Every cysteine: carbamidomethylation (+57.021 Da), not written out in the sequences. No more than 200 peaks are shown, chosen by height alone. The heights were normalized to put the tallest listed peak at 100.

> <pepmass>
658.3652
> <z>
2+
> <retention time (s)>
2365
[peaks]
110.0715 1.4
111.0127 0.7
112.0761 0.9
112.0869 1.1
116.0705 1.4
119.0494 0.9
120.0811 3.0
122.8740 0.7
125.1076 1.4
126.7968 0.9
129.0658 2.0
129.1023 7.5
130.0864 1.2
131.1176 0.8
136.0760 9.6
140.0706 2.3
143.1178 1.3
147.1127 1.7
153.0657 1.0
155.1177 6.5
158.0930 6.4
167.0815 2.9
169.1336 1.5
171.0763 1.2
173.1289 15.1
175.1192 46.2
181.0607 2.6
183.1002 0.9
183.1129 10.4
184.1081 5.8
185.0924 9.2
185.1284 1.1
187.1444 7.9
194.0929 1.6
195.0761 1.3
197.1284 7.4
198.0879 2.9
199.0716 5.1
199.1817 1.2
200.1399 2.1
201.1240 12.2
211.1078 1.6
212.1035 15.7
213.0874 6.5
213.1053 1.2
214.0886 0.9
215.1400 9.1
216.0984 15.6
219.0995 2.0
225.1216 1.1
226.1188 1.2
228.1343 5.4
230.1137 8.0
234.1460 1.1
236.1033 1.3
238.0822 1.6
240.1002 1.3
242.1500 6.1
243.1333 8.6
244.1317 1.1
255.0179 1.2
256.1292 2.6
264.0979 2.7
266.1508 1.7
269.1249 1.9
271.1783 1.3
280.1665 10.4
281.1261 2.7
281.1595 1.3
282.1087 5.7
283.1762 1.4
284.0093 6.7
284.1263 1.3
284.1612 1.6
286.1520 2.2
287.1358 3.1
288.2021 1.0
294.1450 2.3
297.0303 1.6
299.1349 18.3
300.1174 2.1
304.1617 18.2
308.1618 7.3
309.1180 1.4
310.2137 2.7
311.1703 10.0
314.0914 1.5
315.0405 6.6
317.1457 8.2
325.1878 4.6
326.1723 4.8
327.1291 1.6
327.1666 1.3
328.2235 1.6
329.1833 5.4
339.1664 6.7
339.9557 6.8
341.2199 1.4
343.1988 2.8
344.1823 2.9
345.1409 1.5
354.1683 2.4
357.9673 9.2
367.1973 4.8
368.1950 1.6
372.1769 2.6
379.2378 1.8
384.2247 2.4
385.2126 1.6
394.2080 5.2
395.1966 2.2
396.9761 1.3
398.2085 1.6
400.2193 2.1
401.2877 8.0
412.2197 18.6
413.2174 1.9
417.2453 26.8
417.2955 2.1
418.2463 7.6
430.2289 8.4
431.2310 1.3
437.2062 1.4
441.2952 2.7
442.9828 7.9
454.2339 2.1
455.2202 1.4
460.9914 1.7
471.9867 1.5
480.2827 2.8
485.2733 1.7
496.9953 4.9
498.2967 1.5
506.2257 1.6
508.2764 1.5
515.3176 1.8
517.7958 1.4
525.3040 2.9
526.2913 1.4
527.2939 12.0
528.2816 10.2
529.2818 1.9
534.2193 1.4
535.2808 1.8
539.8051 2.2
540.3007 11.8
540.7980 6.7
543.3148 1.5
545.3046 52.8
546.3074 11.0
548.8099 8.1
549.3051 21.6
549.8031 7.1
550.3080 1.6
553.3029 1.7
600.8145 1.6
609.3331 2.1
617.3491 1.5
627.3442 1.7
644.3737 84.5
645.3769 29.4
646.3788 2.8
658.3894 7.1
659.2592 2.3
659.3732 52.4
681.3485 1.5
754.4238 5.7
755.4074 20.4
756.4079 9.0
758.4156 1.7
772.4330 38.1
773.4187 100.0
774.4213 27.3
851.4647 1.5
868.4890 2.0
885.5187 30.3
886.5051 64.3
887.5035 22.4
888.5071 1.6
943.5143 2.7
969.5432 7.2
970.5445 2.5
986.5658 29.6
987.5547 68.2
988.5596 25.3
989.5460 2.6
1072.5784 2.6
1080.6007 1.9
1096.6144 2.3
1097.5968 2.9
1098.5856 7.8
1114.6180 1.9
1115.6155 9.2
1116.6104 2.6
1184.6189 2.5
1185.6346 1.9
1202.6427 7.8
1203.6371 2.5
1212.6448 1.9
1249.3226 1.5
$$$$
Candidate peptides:
- LSQTLQ(+0.98)VQLER: 99%
Elemental formula: C56H98N16O20
Theoretical neutral mass: 1314.7143 Da
Precursor mass error: +1.2 ppm
Intensity explained: 66%
Bond coverage: 10 of 10
From protein: Rab GTPase-binding effector protein 1 (RABEP1, Q15276)
Protein positions: 824-834
Precursor neutral mass: 1314.716 Da
Matched peaks: imm. R-NH3 = 112.09 | y1-NH3 = 158.09 | a2 = 173.13 | y1 = 175.12 | b2-H2O = 183.11 | internal-TL-CO = 187.14 | internal-TL-H2O = 197.13 | internal-SQ-H2O = 198.09 | internal-VQ-CO = 200.14 | b2 = 201.12 | internal-QT-H2O = 212.10 | internal-QT-H2O M+1 = 213.11 | internal-TL = 215.14 | internal-SQ = 216.10 | internal-VQ = 228.13 | internal-QT = 230.11 | internal-QL = 242.15 | internal-LQ(+0.98) = 243.13 | y2-H2O = 286.15 | y2-NH3 = 287.14 | internal-SQT-H2O = 299.13 | y2 = 304.16 | b3-H2O = 311.17 | internal-SQT = 317.15 | internal-QTL-H2O = 325.19 | internal-TLQ(+0.98)-H2O = 326.17 | b3 = 329.18 | internal-VQL = 341.22 | internal-QTL = 343.20 | internal-TLQ(+0.98) = 344.18 | y3-NH3 = 400.22 | b4-H2O = 412.22 | y3 = 417.25 | y3 M+1 = 418.25 | b4 = 430.23 | b4 M+1 = 431.23 | y8-H2O 2+ = 485.27 | a5 = 515.32 | b5-H2O = 525.30 | b5-NH3 = 526.29 | y4-H2O = 527.29 | y4-NH3 = 528.28 | y4-NH3 M+1 = 529.28 | b5 = 543.31 | y4 = 545.30 | y4 M+1 = 546.31 | y9-H2O 2+ = 549.31 | y9-H2O 2+ M+1 = 549.80 | y9-H2O 2+ M+2 = 550.31 | y5-NH3 = 627.34 | y5 = 644.37 | y5 M+1 = 645.38 | y5 M+2 = 646.38 | y6-H2O = 755.41 | y6-H2O M+1 = 756.41 | y6 = 773.42 | y6 M+1 = 774.42 | y7-H2O = 868.49 | y7 = 886.51 | y7 M+1 = 887.50 | y7 M+2 = 888.51 | y8-H2O = 969.54 | y8-H2O M+1 = 970.54 | y8 = 987.55 | y8 M+1 = 988.56 | y9-H2O = 1097.60 | y9-NH3 = 1098.59 | y9 = 1115.62 | y9 M+1 = 1116.61 | y10-H2O = 1184.62 | y10 = 1202.64 | y10 M+1 = 1203.64

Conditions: This sample is of Homo sapiens origin. Enzymatic digestion was performed using trypsin. MS/MS fragmentation: HCD.